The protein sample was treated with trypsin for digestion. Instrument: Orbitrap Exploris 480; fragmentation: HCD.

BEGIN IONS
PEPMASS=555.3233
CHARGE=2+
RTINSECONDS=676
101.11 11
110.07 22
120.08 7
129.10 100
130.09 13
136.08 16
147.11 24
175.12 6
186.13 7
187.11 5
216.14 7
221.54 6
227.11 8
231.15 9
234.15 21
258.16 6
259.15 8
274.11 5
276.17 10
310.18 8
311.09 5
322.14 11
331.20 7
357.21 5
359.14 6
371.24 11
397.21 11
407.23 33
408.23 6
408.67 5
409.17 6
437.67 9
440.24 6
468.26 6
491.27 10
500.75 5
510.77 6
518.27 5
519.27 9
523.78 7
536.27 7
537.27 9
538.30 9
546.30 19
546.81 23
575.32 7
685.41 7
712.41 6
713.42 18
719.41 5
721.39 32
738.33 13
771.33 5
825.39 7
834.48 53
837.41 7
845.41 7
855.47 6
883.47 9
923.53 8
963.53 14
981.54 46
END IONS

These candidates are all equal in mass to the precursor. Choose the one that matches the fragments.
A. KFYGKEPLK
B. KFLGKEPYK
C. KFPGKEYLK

B - KFLGKEPYK.

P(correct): 99%
Peak annotations: 101.11 a1 | 120.08 Imm-F | 129.10 y1-H2O | 130.09 y1-NH3 | 136.08 Imm-Y | 147.11 y1 | 186.13 internal GK | 258.16 b2-H2O | 259.15 b2-NH3 | 276.17 b2 | 310.18 y2 | 371.24 b3-H2O | 407.23 y3 | 491.27 y8^2 | 518.27 y4-H2O | 536.27 y4 | 546.81 parent-NH3^2 | 685.41 b6-H2O | 721.39 y6 | 834.48 y7 | 963.53 b8 | 981.54 y8